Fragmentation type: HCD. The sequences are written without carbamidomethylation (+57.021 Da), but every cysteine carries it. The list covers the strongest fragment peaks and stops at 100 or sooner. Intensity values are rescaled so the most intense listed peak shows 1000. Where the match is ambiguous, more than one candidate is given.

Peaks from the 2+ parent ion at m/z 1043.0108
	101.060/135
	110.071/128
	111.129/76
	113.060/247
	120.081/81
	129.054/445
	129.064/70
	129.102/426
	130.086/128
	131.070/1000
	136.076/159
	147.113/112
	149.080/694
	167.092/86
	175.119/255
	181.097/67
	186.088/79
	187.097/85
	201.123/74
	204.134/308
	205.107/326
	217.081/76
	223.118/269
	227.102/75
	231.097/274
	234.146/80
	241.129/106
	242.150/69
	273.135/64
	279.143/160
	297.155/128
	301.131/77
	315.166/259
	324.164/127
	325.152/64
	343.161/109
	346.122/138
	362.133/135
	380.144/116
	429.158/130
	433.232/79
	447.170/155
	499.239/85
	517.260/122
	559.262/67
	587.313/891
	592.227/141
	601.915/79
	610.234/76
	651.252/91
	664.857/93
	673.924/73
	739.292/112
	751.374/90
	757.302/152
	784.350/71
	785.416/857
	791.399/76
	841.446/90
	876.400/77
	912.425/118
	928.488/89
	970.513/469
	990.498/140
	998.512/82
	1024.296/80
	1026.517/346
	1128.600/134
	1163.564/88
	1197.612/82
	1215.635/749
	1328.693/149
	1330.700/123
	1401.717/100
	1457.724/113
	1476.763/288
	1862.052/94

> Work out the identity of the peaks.
147.113,y1 +K
204.134,y2 +G
433.232,y4 +TQ
587.313,y6 +PG
785.416,y8 +PT
970.513,y10 +GK
1128.600,y12 +SA
1215.635,y13 +S
1328.693,y14 +I
664.857,y14²⁺
231.097,b2 +TE
346.122,b3 +D
447.170,b4 +T
610.234,b5 +Y
757.302,b6 +F
129.102,y1-H2O
130.086,y1-NH3
315.166,y3-NH3
1197.612,y13-H2O
429.158,b4-H2O
592.227,b5-H2O
739.292,b6-H2O
186.088,internal QG
201.123,internal IS
217.081,internal DT
362.133,internal DTY-H2O
380.144,internal DTY
120.081,Imm-F
136.076,Imm-Y

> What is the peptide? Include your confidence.
TEDTYFISSAGKPTPGTQGK [99%]

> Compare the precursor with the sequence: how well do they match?
Error in ppm: +0.4 (calculated m/z 1043.0104).

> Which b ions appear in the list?
b2, b3, b4, b5 and b6.